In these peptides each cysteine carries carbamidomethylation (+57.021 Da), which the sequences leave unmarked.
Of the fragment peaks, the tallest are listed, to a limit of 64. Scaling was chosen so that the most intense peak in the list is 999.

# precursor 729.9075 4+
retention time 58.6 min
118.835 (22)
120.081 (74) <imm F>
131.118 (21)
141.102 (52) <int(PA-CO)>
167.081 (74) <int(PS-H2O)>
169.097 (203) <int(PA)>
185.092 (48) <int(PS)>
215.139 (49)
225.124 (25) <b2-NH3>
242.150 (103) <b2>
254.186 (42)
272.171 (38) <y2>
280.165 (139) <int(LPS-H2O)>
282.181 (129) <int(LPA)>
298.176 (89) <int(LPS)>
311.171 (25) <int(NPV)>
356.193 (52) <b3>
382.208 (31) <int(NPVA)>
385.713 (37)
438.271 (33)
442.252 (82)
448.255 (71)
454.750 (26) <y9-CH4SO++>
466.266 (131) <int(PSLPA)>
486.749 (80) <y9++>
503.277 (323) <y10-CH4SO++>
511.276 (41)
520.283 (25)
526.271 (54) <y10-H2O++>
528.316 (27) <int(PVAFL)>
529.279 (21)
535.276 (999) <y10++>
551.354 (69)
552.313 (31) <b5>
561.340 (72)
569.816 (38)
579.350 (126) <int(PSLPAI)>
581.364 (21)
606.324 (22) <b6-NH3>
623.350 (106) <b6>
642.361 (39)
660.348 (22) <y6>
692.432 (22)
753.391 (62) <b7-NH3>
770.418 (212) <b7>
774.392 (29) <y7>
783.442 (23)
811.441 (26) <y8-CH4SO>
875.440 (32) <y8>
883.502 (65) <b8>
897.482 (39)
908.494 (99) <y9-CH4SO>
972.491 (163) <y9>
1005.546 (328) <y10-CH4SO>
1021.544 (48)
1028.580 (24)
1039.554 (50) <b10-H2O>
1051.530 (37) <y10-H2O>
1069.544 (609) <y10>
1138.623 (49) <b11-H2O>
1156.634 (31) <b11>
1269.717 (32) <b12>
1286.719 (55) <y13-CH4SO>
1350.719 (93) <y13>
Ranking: {"IQNPVAFLSSVLPSLPAIPPTNAM(ox)GLPR": "very strong, 99%"}
Modified residues: oxidation on M24
Monoisotopic mass: 2915.5943 Da
Precursor error: +2.3 ppm
Bonds covered: 15 of 27
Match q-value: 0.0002
Neutral mass: 2915.601 Da

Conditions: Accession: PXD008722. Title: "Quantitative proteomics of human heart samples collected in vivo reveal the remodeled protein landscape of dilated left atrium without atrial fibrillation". Derived from Homo sapiens. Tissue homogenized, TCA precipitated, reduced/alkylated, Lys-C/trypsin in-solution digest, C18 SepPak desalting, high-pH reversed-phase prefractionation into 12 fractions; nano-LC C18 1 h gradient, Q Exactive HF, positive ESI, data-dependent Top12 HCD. Experimental condition: material: right atrium biopsy; clinical group: mitral valve regurgitation; fraction: 7. The peptides come from proteins digested with trypsin. MS/MS fragmentation: HCD.